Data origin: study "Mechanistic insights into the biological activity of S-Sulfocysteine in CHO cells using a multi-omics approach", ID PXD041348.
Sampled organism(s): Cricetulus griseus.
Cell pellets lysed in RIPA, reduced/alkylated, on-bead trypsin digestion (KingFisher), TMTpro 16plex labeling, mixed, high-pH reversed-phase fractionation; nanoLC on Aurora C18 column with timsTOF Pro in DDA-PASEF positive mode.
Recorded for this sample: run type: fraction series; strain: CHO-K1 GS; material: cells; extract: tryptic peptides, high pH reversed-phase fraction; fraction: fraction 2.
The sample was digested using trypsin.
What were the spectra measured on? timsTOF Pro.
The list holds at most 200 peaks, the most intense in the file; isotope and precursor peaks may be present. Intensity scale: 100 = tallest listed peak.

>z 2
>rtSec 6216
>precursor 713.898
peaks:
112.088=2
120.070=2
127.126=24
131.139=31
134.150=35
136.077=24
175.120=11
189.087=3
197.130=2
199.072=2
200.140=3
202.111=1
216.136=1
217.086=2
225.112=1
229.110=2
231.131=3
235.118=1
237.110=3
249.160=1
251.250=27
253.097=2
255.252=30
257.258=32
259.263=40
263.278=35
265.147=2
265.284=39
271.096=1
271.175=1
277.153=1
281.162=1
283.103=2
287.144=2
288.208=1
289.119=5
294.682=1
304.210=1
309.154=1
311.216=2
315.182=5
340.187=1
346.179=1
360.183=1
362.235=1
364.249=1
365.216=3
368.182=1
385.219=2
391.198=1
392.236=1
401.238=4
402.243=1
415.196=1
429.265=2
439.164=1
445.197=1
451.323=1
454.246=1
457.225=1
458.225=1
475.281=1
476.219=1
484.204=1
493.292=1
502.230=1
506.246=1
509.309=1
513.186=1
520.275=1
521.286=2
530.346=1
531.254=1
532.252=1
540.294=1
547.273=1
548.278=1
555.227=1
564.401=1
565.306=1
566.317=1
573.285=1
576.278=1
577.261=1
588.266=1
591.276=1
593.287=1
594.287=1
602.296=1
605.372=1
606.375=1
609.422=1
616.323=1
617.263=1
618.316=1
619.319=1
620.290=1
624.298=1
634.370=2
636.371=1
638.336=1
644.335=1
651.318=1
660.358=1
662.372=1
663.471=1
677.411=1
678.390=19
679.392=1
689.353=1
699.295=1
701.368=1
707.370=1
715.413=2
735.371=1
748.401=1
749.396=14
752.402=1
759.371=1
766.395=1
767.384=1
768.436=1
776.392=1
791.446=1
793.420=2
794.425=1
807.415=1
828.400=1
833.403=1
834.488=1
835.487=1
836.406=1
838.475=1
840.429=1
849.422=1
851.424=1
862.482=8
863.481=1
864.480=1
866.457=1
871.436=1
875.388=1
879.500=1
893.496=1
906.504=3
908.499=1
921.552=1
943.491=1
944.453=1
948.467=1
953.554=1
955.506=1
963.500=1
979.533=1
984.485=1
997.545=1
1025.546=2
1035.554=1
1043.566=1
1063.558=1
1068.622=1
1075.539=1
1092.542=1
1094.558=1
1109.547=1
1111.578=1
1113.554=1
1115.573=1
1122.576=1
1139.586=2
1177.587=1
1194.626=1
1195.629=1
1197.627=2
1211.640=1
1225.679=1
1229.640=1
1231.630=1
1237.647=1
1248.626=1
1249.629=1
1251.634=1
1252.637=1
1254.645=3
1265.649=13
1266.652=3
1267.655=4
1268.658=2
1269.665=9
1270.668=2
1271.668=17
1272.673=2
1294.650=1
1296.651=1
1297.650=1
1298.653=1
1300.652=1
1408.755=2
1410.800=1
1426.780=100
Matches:
1. [+304.2071]-SEIDLYNIR: 0.99
PTMs: a TMTpro tag on the N-terminus
Theoretical neutral mass: 1425.7788 Da
Share of listed intensity explained: 44%
Measured neutral mass: 1425.781 Da
Residues the ladder does not order: none
Marked peaks: 112.088 imm(R-NH3), 127.126 reporter, 131.139 reporter, 134.150 reporter, 136.077 imm(Y), 175.120 y1, 271.175 y2-NH3, 364.249 a1, 385.219 y3-NH3, 493.292 a2, 521.286 b2, 548.278 y4-NH3, 565.306 y4, 634.370 b3, 678.390 y5, 679.392 y5 isotope, 749.396 b4, 776.392 y6-NH3, 793.420 y6, 794.425 y6 isotope, 834.488 a5, 835.487 a5 isotope, 862.482 b5, 863.481 b5 isotope, 864.480 b5 2nd isotope, 906.504 y7, 997.545 a6, 1025.546 b6, 1035.554 y8, 1139.586 b7, 1426.780 p